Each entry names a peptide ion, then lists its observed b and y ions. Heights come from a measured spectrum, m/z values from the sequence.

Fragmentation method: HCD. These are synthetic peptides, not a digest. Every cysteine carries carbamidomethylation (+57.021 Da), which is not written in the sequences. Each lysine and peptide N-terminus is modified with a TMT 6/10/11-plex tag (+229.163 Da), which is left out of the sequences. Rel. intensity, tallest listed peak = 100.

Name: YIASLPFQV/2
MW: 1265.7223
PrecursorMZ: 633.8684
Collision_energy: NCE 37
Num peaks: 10
118.086 3 y1
246.145 11 y2
393.234 18 b1
490.266 7 y4
506.318 19 b2
577.355 31 b3
664.387 100 b4
777.471 74 b5
874.524 3 b6
1021.592 6 b7

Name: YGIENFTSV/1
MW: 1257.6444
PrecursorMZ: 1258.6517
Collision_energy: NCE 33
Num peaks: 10
205.118 1 y2
306.166 2 y3
393.234 53 b1
450.255 80 b2
563.339 76 b3
692.382 94 b4
806.425 100 b5
953.493 60 b6
1054.541 33 b7
1141.573 17 b8

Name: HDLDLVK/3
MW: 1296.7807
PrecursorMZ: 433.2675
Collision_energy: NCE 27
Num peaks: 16
238.176 5 y2 2+
241.632 12 b2 2+
294.718 2 y3 2+
298.174 8 b3 2+
355.687 100 b4 2+
367.229 5 b1
376.276 88 y1
412.229 16 b5 2+
461.763 2 b6 2+
475.344 66 y2
482.256 20 b2
588.428 14 y3
595.340 6 b3
703.455 14 y4
710.367 52 b4
823.451 17 b5

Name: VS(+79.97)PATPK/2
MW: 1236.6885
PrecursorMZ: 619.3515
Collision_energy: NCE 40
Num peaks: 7
329.239 26 b1
376.276 37 y1
473.328 100 y2
496.237 7 b2
574.376 15 y3
645.413 3 y4
742.466 43 y5

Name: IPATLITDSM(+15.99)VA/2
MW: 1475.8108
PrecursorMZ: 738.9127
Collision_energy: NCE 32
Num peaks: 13
189.123 10 y2
336.159 7 y3
343.254 42 b1
423.191 3 y4
511.344 7 b3
612.392 26 b4
639.265 2 y6
725.476 100 b5
838.560 86 b6
939.608 19 b7
1054.635 21 b8
1141.667 12 b9
1288.702 5 b10

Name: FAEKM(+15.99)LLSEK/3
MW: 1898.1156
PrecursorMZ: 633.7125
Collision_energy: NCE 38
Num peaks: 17
376.276 61 y1
377.239 43 b1
448.276 21 b2
467.792 44 b4 2+
505.318 29 y2
541.309 14 b5 2+
577.318 38 b3
592.350 100 y3
597.852 18 b6 2+
654.393 13 b7 2+
661.910 7 y7 2+
705.434 51 y4
726.431 5 y8 2+
761.949 18 y9 2+
818.518 27 y5
965.554 8 y6
1522.891 8 y9

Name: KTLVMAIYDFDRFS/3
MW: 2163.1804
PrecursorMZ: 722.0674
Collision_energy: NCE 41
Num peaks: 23
253.118 5 y2
294.218 14 b1 2+
344.742 56 b2 2+
401.284 100 b3 2+
409.219 47 y3
450.818 80 b4 2+
516.338 77 b5 2+
551.857 58 b6 2+
587.428 9 b1
608.399 11 b7 2+
671.315 54 y5
688.476 9 b2
747.444 7 b9 2+
786.342 10 y6
801.560 13 b3
900.628 10 b4
949.405 21 y7
1031.669 9 b5
1062.489 8 y8
1102.706 11 b6
1133.526 11 y9
1264.567 10 y10
1476.719 4 y12

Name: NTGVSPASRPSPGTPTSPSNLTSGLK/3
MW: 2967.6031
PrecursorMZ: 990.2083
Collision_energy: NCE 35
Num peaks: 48
344.213 54 b1
367.734 2 y5 2+
376.276 100 y1
445.261 29 b2
489.360 19 y2
502.282 35 b3
546.381 47 y3
550.307 23 b9 2+
601.351 57 b4
633.413 63 y4
642.349 10 b11 2+
688.383 60 b5
715.906 8 y12 2+
719.386 7 b13 2+
734.461 72 y5
769.910 21 b14 2+
843.467 6 y15 2+
847.545 20 y6
856.473 15 b7
868.960 14 b16 2+
912.476 19 b17 2+
943.505 12 b8
961.588 17 y7
1004.518 7 b19 2+
1048.620 14 y8
1057.076 3 y19 2+
1061.540 28 b20 2+
1099.606 14 b9
1118.082 12 b21 2+
1141.121 17 y21 2+
1145.673 57 y9
1168.606 12 b22 2+
1184.637 19 y22 2+
1212.122 5 b23 2+
1232.705 21 y10
1234.171 5 y23 2+
1240.633 13 b24 2+
1262.682 18 y24 2+
1283.691 11 b11
1297.175 7 b25 2+
1313.206 10 y25 2+
1333.752 6 y11
1430.805 33 y12
1538.812 13 b14
1685.927 9 y15
1736.913 5 b16
1823.945 6 b17
1870.012 6 y17

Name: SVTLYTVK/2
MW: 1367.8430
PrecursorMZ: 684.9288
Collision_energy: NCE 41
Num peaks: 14
317.202 98 b1
376.276 99 y1
416.271 63 b2
475.344 46 y2
517.318 100 b3
576.392 59 y3
630.402 78 b4
739.455 48 y4
793.466 47 b5
852.539 19 y5
894.513 30 b6
953.587 22 y6
993.582 7 b7
1052.655 7 y7

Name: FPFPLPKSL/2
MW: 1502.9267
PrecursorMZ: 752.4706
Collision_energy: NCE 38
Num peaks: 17
337.226 4 y4 2+
377.239 100 b1
442.294 5 y6 2+
474.291 9 b2
515.829 3 y7 2+
564.355 2 y8 2+
576.392 3 y3
621.360 22 b3
643.407 7 b7 2+
673.445 96 y4
686.923 4 b8 2+
718.413 1 b4
786.529 5 y5
831.497 12 b5
883.581 43 y6
1030.650 6 y7
1127.703 34 y8

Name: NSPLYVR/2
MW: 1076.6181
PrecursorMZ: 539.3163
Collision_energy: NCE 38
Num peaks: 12
175.119 100 y1
274.187 6 y2
344.213 26 b1
431.245 37 b2
437.251 5 y3
528.298 3 b3
550.335 2 y4
641.382 59 b4
647.388 13 y5
734.420 11 y6
804.445 34 b5
903.514 9 b6

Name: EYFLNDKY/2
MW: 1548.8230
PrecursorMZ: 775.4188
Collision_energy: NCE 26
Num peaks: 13
359.213 34 b1
522.276 21 b2
539.339 100 y2
654.366 7 y3
669.345 21 b3
684.882 32 b7 2+
768.409 24 y4
782.429 17 b4
881.493 18 y5
896.472 8 b5
1011.498 61 b6
1028.561 17 y6
1191.625 21 y7